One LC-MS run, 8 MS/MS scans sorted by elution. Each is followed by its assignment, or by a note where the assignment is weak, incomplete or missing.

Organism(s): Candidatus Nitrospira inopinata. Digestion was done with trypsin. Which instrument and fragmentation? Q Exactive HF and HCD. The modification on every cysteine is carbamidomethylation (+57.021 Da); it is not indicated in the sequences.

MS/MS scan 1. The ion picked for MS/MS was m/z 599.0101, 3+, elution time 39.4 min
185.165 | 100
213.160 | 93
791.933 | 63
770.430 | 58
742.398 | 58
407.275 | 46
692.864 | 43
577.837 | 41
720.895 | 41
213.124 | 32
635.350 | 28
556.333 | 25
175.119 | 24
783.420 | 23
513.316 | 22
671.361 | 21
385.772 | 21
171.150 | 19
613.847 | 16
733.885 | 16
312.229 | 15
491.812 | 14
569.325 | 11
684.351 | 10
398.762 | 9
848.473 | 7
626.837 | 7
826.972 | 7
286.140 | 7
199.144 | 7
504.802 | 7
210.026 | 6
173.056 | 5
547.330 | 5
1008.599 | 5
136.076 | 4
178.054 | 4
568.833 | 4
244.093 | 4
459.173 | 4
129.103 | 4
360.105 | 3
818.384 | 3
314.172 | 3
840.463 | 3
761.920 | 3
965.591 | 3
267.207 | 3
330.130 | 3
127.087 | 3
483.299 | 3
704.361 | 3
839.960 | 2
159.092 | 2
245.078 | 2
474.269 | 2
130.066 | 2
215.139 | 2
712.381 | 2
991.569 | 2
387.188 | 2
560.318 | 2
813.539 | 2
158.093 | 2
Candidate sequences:
* VLVVDDEPDIRK(carb)VVR - 0.85
* another sequence or form - 0.15
Calculated monoisotopic mass: 1793.9999 Da; Mass error: +4.7 ppm; Protein match: Putative Response regulator, CheY-like (NITINOP_1548, A0A0S4KVV2); Protein positions: 19-33
Annotation:
| m/z | ion |
|---|---|
| 158.093 | y(1)-17 |
| 171.150 | internal VV-28 |
| 175.119 | y(1) |
| 185.165 | a(2) |
| 199.144 | internal VV |
| 213.160 | b(2) |
| 245.078 | internal DE |
| 312.229 | b(3) |
| 314.172 | internal VVD |
| 330.130 | internal VDD |
| 360.105 | internal DDE |
| 398.762 | y(6)-17^2 |
| 407.275 | y(6)^2 |
| 459.173 | internal VDDE |
| 504.802 | y(8)-17^2 |
| 513.316 | y(8)^2 |
| 568.833 | y(9)-18^2 |
| 569.325 | y(9)-17^2 |
| 577.837 | y(9)^2 |
| 626.837 | y(10)-17^2 |
| 635.350 | y(10)^2 |
| 684.351 | y(11)-17^2 |
| 692.864 | y(11)^2 |
| 733.885 | y(12)-17^2 |
| 742.398 | y(12)^2 |
| 783.420 | y(13)-17^2 |
| 791.933 | y(13)^2 |
| 813.539 | y(6) |
| 839.960 | y(14)-17^2 |
| 840.463 | y(14)-17^2 13C |
| 848.473 | y(14)^2 |
| 1008.599 | y(8)-17 |

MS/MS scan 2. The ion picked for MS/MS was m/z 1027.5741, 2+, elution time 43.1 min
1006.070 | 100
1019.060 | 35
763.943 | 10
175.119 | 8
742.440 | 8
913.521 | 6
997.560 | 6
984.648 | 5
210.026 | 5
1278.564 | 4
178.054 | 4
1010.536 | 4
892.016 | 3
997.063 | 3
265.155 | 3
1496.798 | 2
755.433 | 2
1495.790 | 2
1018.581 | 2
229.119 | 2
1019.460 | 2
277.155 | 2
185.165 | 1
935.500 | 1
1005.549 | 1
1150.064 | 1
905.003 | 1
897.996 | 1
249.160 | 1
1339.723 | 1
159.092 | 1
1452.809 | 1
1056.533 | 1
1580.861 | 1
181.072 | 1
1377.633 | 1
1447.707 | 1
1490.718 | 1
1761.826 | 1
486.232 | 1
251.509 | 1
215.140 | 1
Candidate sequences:
* VELADTQRELALLQK(carb)QR - 0.40
* another sequence or form - 0.60
Annotation:
| m/z | ion |
|---|---|
| 175.119 | y(1) |
| 229.119 | b(2) |
| 755.433 | y(12)-17^2 |
| 763.943 | y(12)^2 |
| 905.003 | y(15)-17^2 |
| 913.521 | y(15)^2 |
| 1019.060 | p-17^2 |
| 1339.723 | b(12) |
| 1452.809 | b(13) |
| 1580.861 | b(14) |

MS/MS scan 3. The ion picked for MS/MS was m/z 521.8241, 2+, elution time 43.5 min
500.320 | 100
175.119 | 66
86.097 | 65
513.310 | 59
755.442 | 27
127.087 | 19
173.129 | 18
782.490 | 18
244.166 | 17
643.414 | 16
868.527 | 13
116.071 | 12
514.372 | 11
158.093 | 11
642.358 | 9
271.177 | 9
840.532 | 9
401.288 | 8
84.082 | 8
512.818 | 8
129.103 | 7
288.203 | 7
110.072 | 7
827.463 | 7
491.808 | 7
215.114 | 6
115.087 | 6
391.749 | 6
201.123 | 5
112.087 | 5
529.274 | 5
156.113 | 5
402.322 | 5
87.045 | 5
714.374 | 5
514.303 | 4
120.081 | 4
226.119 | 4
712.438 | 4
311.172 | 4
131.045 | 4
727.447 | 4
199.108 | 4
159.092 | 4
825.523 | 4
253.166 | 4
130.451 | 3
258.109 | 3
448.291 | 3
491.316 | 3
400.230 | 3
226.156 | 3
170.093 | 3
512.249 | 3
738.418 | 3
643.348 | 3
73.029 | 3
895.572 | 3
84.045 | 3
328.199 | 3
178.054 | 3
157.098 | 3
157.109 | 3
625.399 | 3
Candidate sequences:
* (carb)-SIRELLIR - 0.85
* another sequence or form - 0.15
Calculated monoisotopic mass: 1041.6295 Da; Mass error: +4.0 ppm; Protein match: Putative Disulfide oxidoreductase dsbA (NITINOP_0389, A0A0S4KN32); Protein positions: 138-145
Annotation:
| m/z | ion |
|---|---|
| 84.045 | Imm-E-18 |
| 86.097 | Imm-L/I |
| 112.087 | Imm-R-17 |
| 131.045 | b(1) |
| 157.109 | y(1)-18 |
| 158.093 | y(1)-17 |
| 175.119 | y(1) |
| 226.119 | b(2)-18 |
| 271.177 | y(2)-17 |
| 288.203 | y(2) |
| 391.749 | y(6)-17^2 |
| 400.230 | b(3) |
| 401.288 | y(3) |
| 448.291 | y(7)-17^2 |
| 512.249 | b(4)-17 |
| 512.818 | p-18^2 |
| 513.310 | p-17^2 |
| 514.372 | y(4) |
| 529.274 | b(4) |
| 625.399 | y(5)-18 |
| 642.358 | b(5) |
| 643.414 | y(5) |
| 727.447 | a(6) |
| 738.418 | b(6)-17 |
| 755.442 | b(6) |
| 782.490 | y(6)-17 |
| 840.532 | a(7) |
| 868.527 | b(7) |
| 895.572 | y(7)-17 |

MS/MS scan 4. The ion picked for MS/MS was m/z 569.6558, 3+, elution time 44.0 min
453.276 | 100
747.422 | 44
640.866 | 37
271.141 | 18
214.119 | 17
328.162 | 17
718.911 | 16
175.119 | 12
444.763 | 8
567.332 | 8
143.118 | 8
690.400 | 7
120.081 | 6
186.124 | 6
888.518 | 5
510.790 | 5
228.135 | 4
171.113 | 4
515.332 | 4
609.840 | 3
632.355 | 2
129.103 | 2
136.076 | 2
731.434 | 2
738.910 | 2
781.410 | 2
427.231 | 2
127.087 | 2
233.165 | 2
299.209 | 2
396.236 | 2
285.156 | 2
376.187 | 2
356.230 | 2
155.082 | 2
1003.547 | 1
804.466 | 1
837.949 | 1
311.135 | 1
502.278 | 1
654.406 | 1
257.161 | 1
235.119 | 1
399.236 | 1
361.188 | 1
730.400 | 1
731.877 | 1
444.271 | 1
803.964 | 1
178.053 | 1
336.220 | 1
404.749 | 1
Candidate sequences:
* (carb)-GLGGVFLDPHRGAIVR - 0.85
* another sequence or form - 0.15
Calculated monoisotopic mass: 1705.9376 Da; Mass error: +4.7 ppm; Protein match: Putative Blue copper protein (NITINOP_0542, A0A0S4KQS4); Protein positions: 105-120
Annotation:
| m/z | ion |
|---|---|
| 120.081 | Imm-F |
| 143.118 | internal LG-28 |
| 171.113 | internal LG |
| 175.119 | y(1) |
| 186.124 | a(2) |
| 214.119 | b(2) |
| 228.135 | internal LGG |
| 235.119 | internal PH |
| 257.161 | y(2)-17 |
| 271.141 | b(3) |
| 328.162 | b(4) |
| 336.220 | y(6)^2 |
| 361.188 | internal GGVF |
| 376.187 | internal FLD |
| 396.236 | y(7)-17^2 |
| 399.236 | a(5) |
| 404.749 | y(7)^2 |
| 427.231 | b(5) |
| 444.763 | y(8)-17^2 |
| 453.276 | y(8)^2 |
| 502.278 | y(9)-17^2 |
| 510.790 | y(9)^2 |
| 515.332 | y(5) |
| 567.332 | y(10)^2 |
| 632.355 | y(11)-17^2 |
| 640.866 | y(11)^2 |
| 654.406 | y(6)-17 |
| 690.400 | y(12)^2 |
| 718.911 | y(13)^2 |
| 738.910 | y(14)-17^2 |
| 747.422 | y(14)^2 |
| 803.964 | y(15)^2 |
| 804.466 | y(15)^2 13C |
| 888.518 | y(8)-17 |
| 1003.547 | y(9)-17 |

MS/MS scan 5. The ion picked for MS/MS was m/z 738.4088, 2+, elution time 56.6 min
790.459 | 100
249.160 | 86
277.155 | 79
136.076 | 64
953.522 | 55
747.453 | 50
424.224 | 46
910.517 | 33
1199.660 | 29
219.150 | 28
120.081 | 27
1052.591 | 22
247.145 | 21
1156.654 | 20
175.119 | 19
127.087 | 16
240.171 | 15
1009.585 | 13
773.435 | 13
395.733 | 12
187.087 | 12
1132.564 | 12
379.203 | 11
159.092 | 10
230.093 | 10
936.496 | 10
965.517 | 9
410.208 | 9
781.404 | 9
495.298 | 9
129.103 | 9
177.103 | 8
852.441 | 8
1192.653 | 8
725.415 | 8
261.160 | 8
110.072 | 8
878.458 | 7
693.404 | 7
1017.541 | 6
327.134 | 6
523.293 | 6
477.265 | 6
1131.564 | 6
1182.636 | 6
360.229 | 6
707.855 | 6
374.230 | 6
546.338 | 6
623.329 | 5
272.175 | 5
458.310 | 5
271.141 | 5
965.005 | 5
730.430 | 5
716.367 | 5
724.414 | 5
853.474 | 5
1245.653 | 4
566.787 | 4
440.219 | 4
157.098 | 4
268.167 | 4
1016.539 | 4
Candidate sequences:
* YIFVYPFVK(carb)TR - 0.85
* another sequence or form - 0.15
Calculated monoisotopic mass: 1474.7973 Da; Mass error: +3.9 ppm; Protein match: Chlorite dismutase (cld, A0A0S4KKY5); Protein positions: 137-147
Annotation:
| m/z | ion |
|---|---|
| 120.081 | Imm-F |
| 136.076 | Imm-Y |
| 175.119 | y(1) |
| 219.150 | internal FV-28 |
| 247.145 | internal FV |
| 249.160 | a(2) |
| 261.160 | internal IF |
| 277.155 | b(2) |
| 360.229 | internal IFV |
| 395.733 | y(6)^2 |
| 410.208 | internal FVY |
| 424.224 | b(3) |
| 477.265 | y(7)^2 |
| 495.298 | a(4) |
| 523.293 | b(4) |
| 546.338 | y(4) |
| 693.404 | y(5) |
| 773.435 | y(6)-17 |
| 790.459 | y(6) |
| 936.496 | y(7)-17 |
| 953.522 | y(7) |
| 1052.591 | y(8) |
| 1182.636 | b(9)-18 |
| 1199.660 | y(9) |

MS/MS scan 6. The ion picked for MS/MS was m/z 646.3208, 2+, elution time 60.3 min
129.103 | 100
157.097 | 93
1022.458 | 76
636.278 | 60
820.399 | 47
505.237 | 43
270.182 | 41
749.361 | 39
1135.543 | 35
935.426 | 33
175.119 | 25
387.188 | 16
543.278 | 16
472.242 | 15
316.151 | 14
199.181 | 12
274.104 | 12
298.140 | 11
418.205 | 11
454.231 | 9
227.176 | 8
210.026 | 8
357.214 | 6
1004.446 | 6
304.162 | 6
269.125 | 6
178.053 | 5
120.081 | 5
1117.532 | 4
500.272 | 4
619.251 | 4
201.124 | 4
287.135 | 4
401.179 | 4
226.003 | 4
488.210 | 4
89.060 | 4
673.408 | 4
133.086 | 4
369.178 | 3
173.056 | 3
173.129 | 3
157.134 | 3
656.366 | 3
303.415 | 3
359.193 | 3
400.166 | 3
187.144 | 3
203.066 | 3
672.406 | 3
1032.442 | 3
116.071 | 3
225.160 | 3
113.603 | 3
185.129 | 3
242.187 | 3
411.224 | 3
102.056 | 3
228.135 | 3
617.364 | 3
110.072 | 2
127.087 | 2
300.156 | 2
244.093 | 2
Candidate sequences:
* (carb)-ILSDALMSNER - 0.90
Calculated monoisotopic mass: 1290.6238 Da; Mass error: +2.5 ppm; Protein match: Putative Oligoendopeptidase F (NITINOP_3281, A0A0S4KY07); Protein positions: 431-441
Annotation:
| m/z | ion |
|---|---|
| 102.056 | Imm-E |
| 129.103 | a(1) |
| 157.097 | b(1) |
| 157.134 | internal AL-28 |
| 173.129 | internal LS-28 |
| 175.119 | y(1) |
| 185.129 | internal AL |
| 201.124 | internal LS |
| 203.066 | internal SD |
| 242.187 | a(2) |
| 244.093 | internal NE |
| 270.182 | b(2) |
| 274.104 | internal SDA |
| 287.135 | y(2)-17 |
| 298.140 | internal LSD-18 |
| 300.156 | internal DAL |
| 304.162 | y(2) |
| 316.151 | internal LSD |
| 357.214 | b(3) |
| 387.188 | internal LSDA |
| 401.179 | y(3)-17 |
| 418.205 | y(3) |
| 454.231 | b(4)-18 |
| 472.242 | b(4) |
| 488.210 | y(4)-17 |
| 505.237 | y(4) |
| 543.278 | b(5) |
| 619.251 | y(5)-17 |
| 636.278 | y(5) |
| 656.366 | b(6) |
| 749.361 | y(6) |
| 820.399 | y(7) |
| 935.426 | y(8) |
| 1004.446 | y(9)-18 |
| 1022.458 | y(9) |
| 1135.543 | y(10) |

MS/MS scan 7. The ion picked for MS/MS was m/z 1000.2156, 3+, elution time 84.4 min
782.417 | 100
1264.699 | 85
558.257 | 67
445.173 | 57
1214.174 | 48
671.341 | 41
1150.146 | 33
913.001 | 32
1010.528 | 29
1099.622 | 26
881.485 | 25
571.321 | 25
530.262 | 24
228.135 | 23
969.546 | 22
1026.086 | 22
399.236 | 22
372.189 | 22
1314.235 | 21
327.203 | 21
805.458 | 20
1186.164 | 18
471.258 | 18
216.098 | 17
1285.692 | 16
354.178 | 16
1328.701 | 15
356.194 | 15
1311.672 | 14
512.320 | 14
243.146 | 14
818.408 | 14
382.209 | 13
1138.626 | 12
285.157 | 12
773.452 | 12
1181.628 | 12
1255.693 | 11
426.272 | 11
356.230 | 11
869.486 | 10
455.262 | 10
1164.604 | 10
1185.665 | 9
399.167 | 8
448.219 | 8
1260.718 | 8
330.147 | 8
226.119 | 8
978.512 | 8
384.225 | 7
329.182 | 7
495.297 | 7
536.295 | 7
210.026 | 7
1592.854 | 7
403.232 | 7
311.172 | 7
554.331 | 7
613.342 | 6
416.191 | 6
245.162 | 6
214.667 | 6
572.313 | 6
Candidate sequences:
* (carb)-LSQVTGATFLISQPIQQRVDELISGVR - 0.35
* another sequence or form - 0.65
Annotation:
| m/z | ion |
|---|---|
| 226.119 | b(2)-18 |
| 311.172 | internal QVT-18 |
| 329.182 | internal QVT |
| 354.178 | b(3)-18 |
| 372.189 | b(3) |
| 471.258 | b(4) |
| 773.452 | y(7) |
| 805.458 | y(14)^2 |
| 869.486 | y(15)^2 |
| 913.001 | y(16)^2 |
| 969.546 | y(17)^2 |
| 1026.086 | y(18)^2 |
| 1099.622 | y(19)^2 |
| 1150.146 | y(20)^2 |
| 1185.665 | y(21)^2 |
| 1186.164 | y(21)^2 13C |
| 1214.174 | y(22)^2 |
| 1255.693 | y(23)-18^2 |
| 1264.699 | y(23)^2 |
| 1314.235 | y(24)^2 |

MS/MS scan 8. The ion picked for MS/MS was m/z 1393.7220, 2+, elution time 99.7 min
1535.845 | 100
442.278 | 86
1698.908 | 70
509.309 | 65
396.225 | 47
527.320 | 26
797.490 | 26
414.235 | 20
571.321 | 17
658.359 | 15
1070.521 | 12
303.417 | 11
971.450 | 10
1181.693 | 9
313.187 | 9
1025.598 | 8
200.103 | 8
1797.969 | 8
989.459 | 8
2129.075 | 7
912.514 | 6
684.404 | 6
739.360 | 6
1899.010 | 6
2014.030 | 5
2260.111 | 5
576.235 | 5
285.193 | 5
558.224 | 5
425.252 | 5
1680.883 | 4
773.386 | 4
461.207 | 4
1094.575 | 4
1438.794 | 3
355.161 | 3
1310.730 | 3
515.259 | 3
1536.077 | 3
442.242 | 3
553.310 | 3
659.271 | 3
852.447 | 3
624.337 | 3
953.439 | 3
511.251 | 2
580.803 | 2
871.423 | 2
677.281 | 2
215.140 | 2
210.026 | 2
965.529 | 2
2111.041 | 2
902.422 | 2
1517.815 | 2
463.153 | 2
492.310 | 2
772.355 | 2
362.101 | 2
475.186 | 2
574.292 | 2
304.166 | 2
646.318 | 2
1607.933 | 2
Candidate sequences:
* (carb)-GVLTLMDDTVYPQEGVLDLLEPGLR - 0.90
Calculated monoisotopic mass: 2785.4208 Da; Mass error: +3.1 ppm; Protein match: Toluene efflux pump periplasmic linker protein TtgA (ttgA, A0A0S4KRY5); Protein positions: 242-266
Annotation:
| m/z | ion |
|---|---|
| 200.103 | b(2) |
| 215.140 | internal LT |
| 285.193 | a(3) |
| 313.187 | b(3) |
| 355.161 | internal PQE |
| 362.101 | internal MDD |
| 396.225 | b(4)-18 |
| 414.235 | b(4) |
| 425.252 | y(4)-17 |
| 442.278 | y(4) |
| 461.207 | internal TLMD |
| 463.153 | internal MDDT |
| 475.186 | internal LMDD |
| 509.309 | b(5)-18 |
| 511.251 | internal PQEGV |
| 527.320 | b(5) |
| 553.310 | y(5)-18 |
| 571.321 | y(5) |
| 624.337 | internal PQEGVL |
| 658.359 | b(6) |
| 684.404 | y(6) |
| 773.386 | b(7) |
| 797.490 | y(7) |
| 912.514 | y(8) |
| 971.450 | b(9)-18 |
| 989.459 | b(9) |
| 1025.598 | y(9) |
| 1070.521 | b(10)-18 |
| 1181.693 | y(11) |
| 1310.730 | y(12) |
| 1438.794 | y(13) |
| 1535.845 | y(14) |
| 1680.883 | y(15)-18 |
| 1698.908 | y(15) |
| 1797.969 | y(16) |
| 1899.010 | y(17) |
| 2014.030 | y(18) |
| 2129.075 | y(19) |
| 2260.111 | y(20) |